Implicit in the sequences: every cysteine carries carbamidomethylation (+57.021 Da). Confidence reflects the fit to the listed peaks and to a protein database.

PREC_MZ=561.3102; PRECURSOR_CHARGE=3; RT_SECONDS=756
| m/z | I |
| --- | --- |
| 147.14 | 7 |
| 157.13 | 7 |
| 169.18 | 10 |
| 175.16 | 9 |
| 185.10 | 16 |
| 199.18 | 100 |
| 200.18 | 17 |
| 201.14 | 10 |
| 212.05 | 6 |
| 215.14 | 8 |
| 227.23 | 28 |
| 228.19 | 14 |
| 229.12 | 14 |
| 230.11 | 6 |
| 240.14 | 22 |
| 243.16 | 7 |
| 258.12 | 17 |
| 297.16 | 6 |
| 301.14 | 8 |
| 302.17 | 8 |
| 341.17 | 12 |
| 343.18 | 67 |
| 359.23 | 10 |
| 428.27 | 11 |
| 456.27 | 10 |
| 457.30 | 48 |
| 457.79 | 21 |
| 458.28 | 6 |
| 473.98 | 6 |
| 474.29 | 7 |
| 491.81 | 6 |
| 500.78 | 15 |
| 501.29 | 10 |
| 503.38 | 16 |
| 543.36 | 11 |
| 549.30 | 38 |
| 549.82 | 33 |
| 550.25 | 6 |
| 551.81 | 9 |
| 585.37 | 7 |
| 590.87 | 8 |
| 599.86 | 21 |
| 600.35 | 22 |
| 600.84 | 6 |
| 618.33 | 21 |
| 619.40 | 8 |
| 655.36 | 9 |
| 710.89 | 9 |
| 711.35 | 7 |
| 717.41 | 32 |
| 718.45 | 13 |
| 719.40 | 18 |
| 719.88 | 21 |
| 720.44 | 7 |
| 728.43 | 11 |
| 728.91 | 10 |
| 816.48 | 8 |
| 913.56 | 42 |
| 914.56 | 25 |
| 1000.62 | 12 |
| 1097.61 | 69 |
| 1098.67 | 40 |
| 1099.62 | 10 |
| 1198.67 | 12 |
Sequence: LIEQTPSPVVDEAKR
Match probability: 0.99
Theoretical neutral mass: 1680.9046 Da
Share of listed intensity explained: 57%
Bond coverage: 10 of 14
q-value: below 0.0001
Neutral mass: 1680.909 Da
Order not shown by the fragments: E3-Q4, E12-K14
Assigned peaks: 175.16 [y1 +R]; 503.38 [y4 +EAK]; 618.33 [y5 +D]; 717.41 [y6 +V]; 359.23 [y6^2]; 816.48 [y7 +V]; 913.56 [y8 +P]; 457.30 [y8^2]; 1000.62 [y9 +S]; 500.78 [y9^2]; 1097.61 [y10 +P]; 549.30 [y10^2]; 1198.67 [y11 +T]; 599.86 [y11^2]; 728.43 [y13^2 +EQ]; 227.23 [b2 +LI]; 585.37 [b5 +EQT]; 157.13 [y1-H2O]; 491.81 [y9-H2O^2]; 719.40 [y13-H2O^2]; 474.29 [b9-H2O^2]; 199.18 [a2]; 456.27 [a4]; 619.40 [y5 iso1]; 718.45 [y6 iso1]; 914.56 [y8 iso1]; 1098.67 [y10 iso1]

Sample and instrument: The sample analysed here came from Nitrosopumilus maritimus SCM1. Recorded for this sample: strain: SCM1; material: whole cells; medium: trace metal clean medium with 1 mM ammonia. Protein cleavage by trypsin. The mass spectrometer was Orbitrap Fusion. Fragment m/z values are accurate only to about 0.5.